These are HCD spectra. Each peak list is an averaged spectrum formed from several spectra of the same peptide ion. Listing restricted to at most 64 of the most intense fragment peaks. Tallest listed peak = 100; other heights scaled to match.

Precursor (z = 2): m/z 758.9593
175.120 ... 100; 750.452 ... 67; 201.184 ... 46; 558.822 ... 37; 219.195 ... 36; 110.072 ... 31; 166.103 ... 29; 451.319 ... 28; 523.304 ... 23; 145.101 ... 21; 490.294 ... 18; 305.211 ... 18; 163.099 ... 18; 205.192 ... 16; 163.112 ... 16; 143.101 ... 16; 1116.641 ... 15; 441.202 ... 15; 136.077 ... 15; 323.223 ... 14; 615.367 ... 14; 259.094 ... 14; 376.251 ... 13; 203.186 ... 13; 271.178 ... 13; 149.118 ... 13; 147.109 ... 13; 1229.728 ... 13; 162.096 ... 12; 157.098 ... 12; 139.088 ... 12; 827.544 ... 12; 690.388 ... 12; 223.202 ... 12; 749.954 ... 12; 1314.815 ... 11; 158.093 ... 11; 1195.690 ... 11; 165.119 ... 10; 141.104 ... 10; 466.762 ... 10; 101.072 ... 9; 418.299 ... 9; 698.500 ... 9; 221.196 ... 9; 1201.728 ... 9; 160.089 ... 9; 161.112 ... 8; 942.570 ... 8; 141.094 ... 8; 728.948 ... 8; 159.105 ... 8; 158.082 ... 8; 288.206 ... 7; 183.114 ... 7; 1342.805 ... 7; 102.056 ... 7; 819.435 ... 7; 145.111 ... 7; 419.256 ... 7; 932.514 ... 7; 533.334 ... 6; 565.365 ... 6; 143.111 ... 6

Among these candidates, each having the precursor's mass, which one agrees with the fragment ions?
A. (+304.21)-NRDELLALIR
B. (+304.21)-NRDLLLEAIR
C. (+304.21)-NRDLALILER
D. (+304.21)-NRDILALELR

A - (+304.21)-NRDELLALIR. Ion matches (b and y): 16 for A, 9 for B, 6 for C and 9 for D.

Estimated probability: 99%
Assignments:
mz,ion
102.06,imm. E
158.09,y1-NH3
175.12,y1
271.18,y2-NH3
288.21,y2
305.21,cleaved tag
419.26,b1
466.76,b5++
523.30,b6++
558.82,b7++
615.37,b8++
690.39,b3
698.50,y6
749.95,prec-H2O++
750.45,prec-NH3++
819.44,b4
827.54,y7
932.51,b5
942.57,y8
1116.64,b7
1201.73,a8
1229.73,b8
1314.82,a9
1342.81,b9